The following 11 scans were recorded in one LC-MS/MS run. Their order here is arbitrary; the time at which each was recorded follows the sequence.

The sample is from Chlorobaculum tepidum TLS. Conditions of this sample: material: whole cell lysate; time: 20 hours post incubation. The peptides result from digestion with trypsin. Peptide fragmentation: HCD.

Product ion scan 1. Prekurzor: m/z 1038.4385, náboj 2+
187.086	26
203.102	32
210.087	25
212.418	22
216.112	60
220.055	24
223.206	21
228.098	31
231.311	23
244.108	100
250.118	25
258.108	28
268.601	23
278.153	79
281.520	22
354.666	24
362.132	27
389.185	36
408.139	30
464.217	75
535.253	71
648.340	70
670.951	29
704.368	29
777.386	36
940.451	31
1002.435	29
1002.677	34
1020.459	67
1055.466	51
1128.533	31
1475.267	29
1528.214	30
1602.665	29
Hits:
#1 GWTESSNMQDYELAGEMK (0.99)
Peak labels: 278.153 [y2], 464.217 [y4], 535.253 [y5], 648.340 [y6], 777.386 [y7], 940.451 [y8], 1055.466 [y9], 1602.665 [y14], 244.108 [b2], 389.185 [y3-H2O], 216.112 [a2], 258.108 [internal-AGE], 408.139 [internal-DYE]
Retention time: 111.7 min

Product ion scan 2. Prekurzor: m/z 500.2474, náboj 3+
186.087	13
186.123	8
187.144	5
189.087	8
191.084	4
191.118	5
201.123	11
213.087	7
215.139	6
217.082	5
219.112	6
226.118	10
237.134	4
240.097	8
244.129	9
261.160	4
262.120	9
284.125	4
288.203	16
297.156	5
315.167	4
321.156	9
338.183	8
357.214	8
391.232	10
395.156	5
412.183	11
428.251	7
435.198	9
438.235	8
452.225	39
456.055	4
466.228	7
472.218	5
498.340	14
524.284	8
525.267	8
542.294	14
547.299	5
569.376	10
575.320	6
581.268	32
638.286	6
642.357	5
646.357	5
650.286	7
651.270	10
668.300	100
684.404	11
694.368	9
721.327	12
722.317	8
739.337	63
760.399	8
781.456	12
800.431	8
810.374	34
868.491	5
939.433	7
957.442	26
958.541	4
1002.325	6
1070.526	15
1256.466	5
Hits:
#1 NADKLFAASENYR (0.99)
Peak labels: 338.183 [y2], 452.225 [y3], 581.268 [y4], 668.300 [y5], 739.337 [y6], 810.374 [y7], 957.442 [y8], 1070.526 [y9], 186.087 [b2], 542.294 [b5], 760.399 [b7], 321.156 [y2-NH3], 435.198 [y3-NH3], 650.286 [y5-H2O], 651.270 [y5-NH3], 721.327 [y6-H2O], 722.317 [y6-NH3], 939.433 [y8-H2O], 412.183 [b4-NH3], 524.284 [b5-H2O], 525.267 [b5-NH3], 189.087 [internal-SE-CO], 191.118 [internal-FA-CO], 217.082 [internal-SE], 219.112 [internal-FA], 244.129 [internal-DK], 261.160 [internal-LF], 315.167 [internal-ADK], 357.214 [internal-DKL], 428.251 [internal-ADKL]
Retention time: 82.6 min

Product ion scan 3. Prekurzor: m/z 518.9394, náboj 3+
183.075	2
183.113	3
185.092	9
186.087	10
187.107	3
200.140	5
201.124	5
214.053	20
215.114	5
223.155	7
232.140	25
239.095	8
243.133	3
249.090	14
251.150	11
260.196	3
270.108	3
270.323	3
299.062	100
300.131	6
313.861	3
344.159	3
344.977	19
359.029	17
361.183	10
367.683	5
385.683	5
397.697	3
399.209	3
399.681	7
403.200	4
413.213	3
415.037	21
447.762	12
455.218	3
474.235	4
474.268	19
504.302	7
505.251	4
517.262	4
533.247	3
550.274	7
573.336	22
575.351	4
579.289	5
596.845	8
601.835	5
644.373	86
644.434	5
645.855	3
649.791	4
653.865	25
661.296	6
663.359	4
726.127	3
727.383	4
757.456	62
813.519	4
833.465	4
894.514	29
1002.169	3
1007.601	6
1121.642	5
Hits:
#1 TM[+15.9949]NANLHLAVLEGR (0.99)
Peak labels: 232.140 [y2], 361.183 [y3], 474.268 [y4], 573.336 [y5], 644.373 [y6], 757.456 [y7], 894.514 [y8], 447.762 [y8^2], 1007.601 [y9], 504.302 [y9^2], 1121.642 [y10], 596.845 [y11^2], 653.865 [y12^2], 727.383 [y13^2], 249.090 [b2], 661.296 [b6], 399.681 [b7^2], 215.114 [y2-NH3], 344.159 [y3-NH3], 185.092 [b2-CH4SO], 186.087 [internal-NA], 223.155 [internal-LH-CO], 243.133 [internal-LE], 251.150 [internal-LH], 300.131 [internal-NAN], 413.213 [internal-NANL]
Retention time: 103.4 min

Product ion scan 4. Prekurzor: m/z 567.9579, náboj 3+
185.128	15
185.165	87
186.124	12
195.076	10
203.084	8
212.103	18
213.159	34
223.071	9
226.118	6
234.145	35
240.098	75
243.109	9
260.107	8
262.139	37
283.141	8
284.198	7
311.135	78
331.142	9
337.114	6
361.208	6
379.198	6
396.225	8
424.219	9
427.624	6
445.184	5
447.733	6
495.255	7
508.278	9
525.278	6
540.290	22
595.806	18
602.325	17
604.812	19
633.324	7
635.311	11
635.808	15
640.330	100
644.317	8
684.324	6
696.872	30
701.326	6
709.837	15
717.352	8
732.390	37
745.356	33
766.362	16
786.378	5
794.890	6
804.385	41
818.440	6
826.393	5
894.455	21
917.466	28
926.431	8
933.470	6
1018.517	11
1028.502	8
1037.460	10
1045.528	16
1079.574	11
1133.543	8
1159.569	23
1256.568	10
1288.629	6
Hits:
#1 LVAMQNQLSDRPDSK (0.99)
Peak labels: 234.145 [y2], 602.325 [y5], 717.352 [y6], 804.385 [y7], 917.466 [y8], 1045.528 [y9], 1159.569 [y10], 644.317 [y11^2], 709.837 [y12^2], 745.356 [y13^2], 794.890 [y14^2], 213.159 [b2], 284.198 [b3], 786.378 [y7-H2O], 1028.502 [y9-NH3], 635.311 [y11-H2O^2], 635.808 [y11-NH3^2], 701.326 [y12-NH3^2], 185.165 [a2], 331.142 [internal-AMQ], 445.184 [internal-AMQN]
Retention time: 70.5 min

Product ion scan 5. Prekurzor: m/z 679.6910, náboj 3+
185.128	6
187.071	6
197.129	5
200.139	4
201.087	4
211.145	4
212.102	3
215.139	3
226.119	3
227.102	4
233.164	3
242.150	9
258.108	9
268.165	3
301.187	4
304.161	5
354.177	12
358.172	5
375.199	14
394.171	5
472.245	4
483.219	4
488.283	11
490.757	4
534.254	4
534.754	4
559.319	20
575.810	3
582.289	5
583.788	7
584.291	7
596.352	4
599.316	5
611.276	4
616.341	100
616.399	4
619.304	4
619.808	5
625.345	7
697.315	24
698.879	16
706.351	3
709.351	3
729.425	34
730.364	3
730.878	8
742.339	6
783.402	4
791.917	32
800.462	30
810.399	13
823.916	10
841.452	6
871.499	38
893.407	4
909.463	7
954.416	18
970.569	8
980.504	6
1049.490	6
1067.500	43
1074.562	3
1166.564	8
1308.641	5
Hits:
#1 EGAPGAQLDDLVAALGALAER (0.99)
Peak labels: 304.161 [y2], 375.199 [y3], 488.283 [y4], 559.319 [y5], 616.341 [y6], 729.425 [y7], 800.462 [y8], 871.499 [y9], 970.569 [y10], 187.071 [b2], 258.108 [b3], 483.219 [b6], 611.276 [b7], 954.416 [b10], 1067.500 [b11], 1166.564 [b12], 1308.641 [b14], 358.172 [y3-NH3], 599.316 [y6-NH3], 394.171 [b5-H2O], 706.351 [b8-H2O], 1049.490 [b11-H2O], 185.128 [internal-AL], 201.087 [internal-AE], 226.119 [internal-GAP], 242.150 [internal-QL], 354.177 [internal-PGAQ], 582.289 [internal-PGAQLD]
Retention time: 188.1 min

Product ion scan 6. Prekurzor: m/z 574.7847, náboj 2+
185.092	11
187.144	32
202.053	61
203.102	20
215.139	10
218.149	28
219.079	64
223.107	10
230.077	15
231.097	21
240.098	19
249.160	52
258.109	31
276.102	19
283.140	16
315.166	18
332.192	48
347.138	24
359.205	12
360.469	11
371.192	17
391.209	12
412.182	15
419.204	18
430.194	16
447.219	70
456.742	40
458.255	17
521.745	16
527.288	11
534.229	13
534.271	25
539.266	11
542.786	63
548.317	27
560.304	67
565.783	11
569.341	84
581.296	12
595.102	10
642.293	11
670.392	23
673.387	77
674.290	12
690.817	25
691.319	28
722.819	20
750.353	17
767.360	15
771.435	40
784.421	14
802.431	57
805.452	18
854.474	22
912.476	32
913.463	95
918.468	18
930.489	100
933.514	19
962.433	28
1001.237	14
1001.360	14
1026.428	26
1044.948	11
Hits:
#1 AM[+15.9949]QELLDNAK (0.99)
Peak labels: 218.149 [y2], 332.192 [y3], 447.219 [y4], 560.304 [y5], 673.387 [y6], 802.431 [y7], 930.489 [y8], 539.266 [y9^2], 219.079 [b2], 347.138 [b3], 315.166 [y3-NH3], 430.194 [y4-NH3], 784.421 [y7-H2O], 912.476 [y8-H2O], 913.463 [y8-NH3], 456.742 [y8-H2O^2], 283.140 [b3-CH4SO], 412.182 [b4-CH4SO], 542.786 [prec-CH4SO^2], 565.783 [prec-H2O^2], 230.077 [internal-DN], 240.098 [internal-QE-H2O], 258.109 [internal-QE], 276.102 [internal-M[+15.9949]Q], 371.192 [internal-QEL]
Retention time: 57.0 min

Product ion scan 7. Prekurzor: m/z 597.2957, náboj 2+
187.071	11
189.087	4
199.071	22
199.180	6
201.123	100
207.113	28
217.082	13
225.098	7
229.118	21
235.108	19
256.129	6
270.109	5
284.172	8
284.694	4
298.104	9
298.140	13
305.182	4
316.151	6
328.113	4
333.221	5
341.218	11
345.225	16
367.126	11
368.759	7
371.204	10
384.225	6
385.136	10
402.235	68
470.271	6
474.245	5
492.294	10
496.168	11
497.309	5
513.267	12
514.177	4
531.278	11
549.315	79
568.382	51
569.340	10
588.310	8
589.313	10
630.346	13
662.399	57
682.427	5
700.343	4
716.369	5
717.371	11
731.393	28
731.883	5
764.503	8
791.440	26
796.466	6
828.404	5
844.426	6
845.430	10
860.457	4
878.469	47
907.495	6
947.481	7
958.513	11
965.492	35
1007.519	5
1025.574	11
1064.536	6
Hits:
#1 EGESEIGFGIR (0.99)
Peak labels: 345.225 [y3], 492.294 [y4], 549.315 [y5], 662.399 [y6], 791.440 [y7], 878.469 [y8], 1007.519 [y9], 1064.536 [y10], 187.071 [b2], 860.457 [y8-H2O], 298.104 [b3-H2O], 385.136 [b4-H2O], 514.177 [b5-H2O]
Probable co-eluting peptide: DISFTVEPGTK [z=2] - 229.118 [b2], 305.182 [y3], 316.151 [b3], 402.235 [y4], 531.278 [y5], 630.346 [y6], 731.393 [y7], 965.492 [y9]
Retention time: 97.7 min

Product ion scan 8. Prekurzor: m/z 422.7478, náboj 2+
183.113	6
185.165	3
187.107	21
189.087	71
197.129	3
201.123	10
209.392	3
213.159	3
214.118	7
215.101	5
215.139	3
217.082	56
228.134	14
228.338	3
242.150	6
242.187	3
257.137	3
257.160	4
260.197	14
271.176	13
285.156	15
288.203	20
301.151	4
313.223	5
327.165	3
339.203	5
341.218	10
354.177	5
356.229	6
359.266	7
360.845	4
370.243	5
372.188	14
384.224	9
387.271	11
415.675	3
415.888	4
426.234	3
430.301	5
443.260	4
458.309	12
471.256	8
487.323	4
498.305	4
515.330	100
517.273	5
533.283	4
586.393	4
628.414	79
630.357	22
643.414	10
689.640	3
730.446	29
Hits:
#1 SELGAVIR (0.99)
Peak labels: 288.203 [y2], 387.271 [y3], 458.309 [y4], 515.330 [y5], 628.414 [y6], 217.082 [b2], 271.176 [y2-NH3], 370.243 [y3-NH3], 498.305 [y5-NH3], 189.087 [a2], 185.165 [internal-VI-CO], 213.159 [internal-VI], 228.134 [internal-GAV], 242.150 [internal-LGA], 341.218 [internal-LGAV]
Probable co-eluting peptide: LSGGVAVLK [z=2] - 201.123 [b2], 260.197 [y2], 359.266 [y3], 430.301 [y4], 586.393 [y6], 643.414 [y7], 730.446 [y8]
Retention time: 78.2 min

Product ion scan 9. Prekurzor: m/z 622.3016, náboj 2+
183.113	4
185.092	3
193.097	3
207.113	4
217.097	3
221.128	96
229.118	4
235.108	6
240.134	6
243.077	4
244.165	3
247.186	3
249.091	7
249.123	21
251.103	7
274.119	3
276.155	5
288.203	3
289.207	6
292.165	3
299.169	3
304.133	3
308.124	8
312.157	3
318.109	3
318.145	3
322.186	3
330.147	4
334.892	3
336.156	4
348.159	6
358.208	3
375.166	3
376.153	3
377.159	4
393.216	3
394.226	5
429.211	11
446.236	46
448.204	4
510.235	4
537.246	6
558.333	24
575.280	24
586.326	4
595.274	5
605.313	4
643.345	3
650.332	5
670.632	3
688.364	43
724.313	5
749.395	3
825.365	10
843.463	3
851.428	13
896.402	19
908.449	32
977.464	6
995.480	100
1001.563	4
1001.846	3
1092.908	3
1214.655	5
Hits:
#1 TFSGYIEPSSR (0.99)
Peak labels: 446.236 [y4], 575.280 [y5], 688.364 [y6], 851.428 [y7], 908.449 [y8], 995.480 [y9], 249.123 [b2], 336.156 [b3], 429.211 [y4-NH3], 977.464 [y9-H2O], 318.145 [b3-H2O], 375.166 [b4-H2O], 221.128 [a2], 185.092 [internal-PS], 207.113 [internal-FS-CO], 217.097 [internal-FS-H2O], 235.108 [internal-FS], 308.124 [internal-SGY]
Retention time: 78.5 min

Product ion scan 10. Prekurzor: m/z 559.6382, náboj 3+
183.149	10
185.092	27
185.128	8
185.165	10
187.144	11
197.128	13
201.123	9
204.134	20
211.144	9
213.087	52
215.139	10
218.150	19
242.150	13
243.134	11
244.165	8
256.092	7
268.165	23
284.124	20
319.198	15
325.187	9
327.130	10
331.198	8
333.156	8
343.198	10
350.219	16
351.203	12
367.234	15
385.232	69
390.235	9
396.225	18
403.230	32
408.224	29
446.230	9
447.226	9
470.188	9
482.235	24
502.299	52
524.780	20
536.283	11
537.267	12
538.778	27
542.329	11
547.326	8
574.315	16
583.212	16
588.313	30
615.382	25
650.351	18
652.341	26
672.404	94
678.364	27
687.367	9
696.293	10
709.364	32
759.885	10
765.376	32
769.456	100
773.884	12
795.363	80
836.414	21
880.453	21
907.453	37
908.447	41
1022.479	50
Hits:
#1 LVHGESDGLPGLVIDR (0.99)
Peak labels: 403.230 [y3], 502.299 [y4], 615.382 [y5], 672.404 [y6], 769.456 [y7], 385.232 [y7^2], 350.219 [b3], 536.283 [b5], 795.363 [b8], 908.447 [b9], 185.165 [a2], 880.453 [a9], 268.165 [internal-GLP], 325.187 [internal-GLPG], 367.234 [internal-PGLV]
Retention time: 118.6 min

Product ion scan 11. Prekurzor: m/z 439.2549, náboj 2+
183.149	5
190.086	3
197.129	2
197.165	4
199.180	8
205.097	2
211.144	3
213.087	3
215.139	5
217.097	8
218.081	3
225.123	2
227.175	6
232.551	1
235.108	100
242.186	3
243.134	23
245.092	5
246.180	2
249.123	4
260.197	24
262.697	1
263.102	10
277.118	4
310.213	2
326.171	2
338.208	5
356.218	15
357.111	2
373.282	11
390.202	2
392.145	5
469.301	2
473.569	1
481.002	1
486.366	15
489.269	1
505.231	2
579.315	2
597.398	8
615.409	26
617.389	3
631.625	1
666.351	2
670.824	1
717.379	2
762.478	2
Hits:
#1 DFELLIK (0.99)
Peak labels: 260.197 [y2], 373.282 [y3], 486.366 [y4], 615.409 [y5], 762.478 [y6], 263.102 [b2], 392.145 [b3], 505.231 [b4], 242.186 [y2-H2O], 597.398 [y5-H2O], 245.092 [b2-H2O], 235.108 [a2], 199.180 [internal-LL-CO], 215.139 [internal-EL-CO], 225.123 [internal-EL-H2O], 227.175 [internal-LL], 243.134 [internal-EL], 249.123 [internal-FE-CO], 277.118 [internal-FE], 338.208 [internal-ELL-H2O], 356.218 [internal-ELL], 390.202 [internal-FEL], 469.301 [internal-ELLI]
Retention time: 131.7 min